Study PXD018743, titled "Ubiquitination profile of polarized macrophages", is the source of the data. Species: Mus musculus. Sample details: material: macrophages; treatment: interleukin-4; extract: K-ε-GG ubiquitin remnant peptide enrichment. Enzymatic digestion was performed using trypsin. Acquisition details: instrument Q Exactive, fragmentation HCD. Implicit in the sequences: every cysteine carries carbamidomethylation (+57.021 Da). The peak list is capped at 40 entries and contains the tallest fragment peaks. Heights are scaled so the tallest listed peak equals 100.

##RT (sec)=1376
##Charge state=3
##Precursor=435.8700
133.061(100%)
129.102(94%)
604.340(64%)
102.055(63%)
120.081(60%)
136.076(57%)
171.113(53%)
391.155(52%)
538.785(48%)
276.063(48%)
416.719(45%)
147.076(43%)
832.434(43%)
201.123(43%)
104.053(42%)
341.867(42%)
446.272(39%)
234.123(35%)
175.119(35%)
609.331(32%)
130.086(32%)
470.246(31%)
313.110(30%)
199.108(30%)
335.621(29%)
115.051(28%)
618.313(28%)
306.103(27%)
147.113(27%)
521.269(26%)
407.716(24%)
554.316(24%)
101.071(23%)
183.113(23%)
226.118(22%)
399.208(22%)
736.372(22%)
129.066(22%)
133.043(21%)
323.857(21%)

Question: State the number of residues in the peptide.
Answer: The peptide is 11 residues long.

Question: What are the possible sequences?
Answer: DCPTPMGTK[+114.0429]GK - near certain

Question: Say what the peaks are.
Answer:
y(1) 147.11
y(3) 446.27
y(5) 604.34
y(7) 832.43
y(7)^2 416.72
b(2) 276.06
y(1)-H2O 129.10
y(1)-NH3 130.09
y(7)-H2O^2 407.72
imm(M) 104.05
imm(C(cam)) 133.04

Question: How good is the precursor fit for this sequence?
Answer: Theoretical m/z = 435.8690, thus error = +2.2 ppm.

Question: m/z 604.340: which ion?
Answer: m/z 604.340, ion y(5), the last 5 residues (GTKGK), charge 1+.

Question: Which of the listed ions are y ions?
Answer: y1, y3, y5 and y7.